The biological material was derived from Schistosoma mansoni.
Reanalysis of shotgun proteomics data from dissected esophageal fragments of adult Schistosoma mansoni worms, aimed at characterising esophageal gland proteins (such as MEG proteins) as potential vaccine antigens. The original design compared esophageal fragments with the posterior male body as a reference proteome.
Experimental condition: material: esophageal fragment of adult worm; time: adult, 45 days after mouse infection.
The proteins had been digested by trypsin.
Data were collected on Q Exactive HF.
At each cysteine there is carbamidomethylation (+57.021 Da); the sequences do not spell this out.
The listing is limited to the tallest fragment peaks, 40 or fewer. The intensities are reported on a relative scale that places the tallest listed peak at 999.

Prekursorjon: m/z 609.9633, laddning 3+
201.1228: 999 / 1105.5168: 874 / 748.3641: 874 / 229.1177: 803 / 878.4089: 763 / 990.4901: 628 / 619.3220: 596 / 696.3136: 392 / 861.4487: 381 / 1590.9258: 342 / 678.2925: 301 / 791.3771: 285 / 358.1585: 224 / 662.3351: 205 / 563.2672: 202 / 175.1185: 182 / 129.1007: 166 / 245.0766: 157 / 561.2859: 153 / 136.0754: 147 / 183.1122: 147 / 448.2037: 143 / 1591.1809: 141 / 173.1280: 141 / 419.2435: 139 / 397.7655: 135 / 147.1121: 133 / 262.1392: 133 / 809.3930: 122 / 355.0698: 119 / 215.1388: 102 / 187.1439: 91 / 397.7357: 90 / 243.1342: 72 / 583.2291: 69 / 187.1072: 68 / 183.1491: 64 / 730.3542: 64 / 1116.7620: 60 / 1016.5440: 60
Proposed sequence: LGHCDLIEEVTIGEDK
Probability: 99%
PTMs: only the fixed ones | Molecular formula: C77H126N20O29S | Bond coverage: 8 of 15 | Organism: Schistosoma mansoni | Neutral mass: 1826.868 Da
Labelled peaks:
* 147.11 = y1 +K
* 262.14 = y2 +D
* 448.20 = y4 +GE
* 561.29 = y5 +I
* 662.34 = y6 +T
* 583.23 = b5
* 696.31 = b6 +L
* 809.39 = b7 +I
* 129.10 = y1-H2O
* 791.38 = b7-H2O
Probable second peptide in the scan: IDELEAELMR, 2+, precursor 609.81. Ions: y1 175.12, b2 229.12, b3 358.16, y3 419.24, y5 619.32, y6 748.36, y7 861.45, y8 990.49, y9 1105.52